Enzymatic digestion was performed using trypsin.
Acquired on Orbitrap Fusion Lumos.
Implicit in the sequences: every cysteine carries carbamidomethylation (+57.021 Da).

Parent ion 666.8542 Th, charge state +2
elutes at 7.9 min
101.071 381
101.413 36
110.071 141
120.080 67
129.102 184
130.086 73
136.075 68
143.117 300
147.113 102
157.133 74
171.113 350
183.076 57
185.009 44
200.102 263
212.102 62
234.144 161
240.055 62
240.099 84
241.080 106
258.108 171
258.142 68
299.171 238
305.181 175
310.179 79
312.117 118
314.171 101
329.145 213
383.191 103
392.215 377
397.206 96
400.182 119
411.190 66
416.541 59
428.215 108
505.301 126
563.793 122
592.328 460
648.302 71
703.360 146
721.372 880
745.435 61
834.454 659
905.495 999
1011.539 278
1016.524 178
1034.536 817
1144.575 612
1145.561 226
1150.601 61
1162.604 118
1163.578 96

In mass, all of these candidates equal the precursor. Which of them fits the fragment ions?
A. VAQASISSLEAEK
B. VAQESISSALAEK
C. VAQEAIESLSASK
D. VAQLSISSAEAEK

C, which is VAQEAIESLSASK.

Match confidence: firm, 99%
Ions assigned:
| m/z | ion |
|---|---|
| 101.071 | imm Q |
| 129.102 | y1-18 |
| 130.086 | y1-17 |
| 143.117 | a2 |
| 147.113 | y1 |
| 171.113 | b2 |
| 200.102 | int AQ |
| 234.144 | y2 |
| 240.099 | int QE-18 |
| 258.108 | int QE |
| 299.171 | b3 |
| 305.181 | y3 |
| 314.171 | int EAI |
| 329.145 | int AQE |
| 392.215 | y4 |
| 400.182 | int AQEA |
| 411.190 | b4-17 |
| 428.215 | b4 |
| 505.301 | y5 |
| 592.328 | y6 |
| 703.360 | y7-18 |
| 721.372 | y7 |
| 834.454 | y8 |
| 905.495 | y9 |
| 1016.524 | y10-18 |
| 1034.536 | y10 |
| 1144.575 | y11-18 |
| 1145.561 | y11-17 |
| 1162.604 | y11 |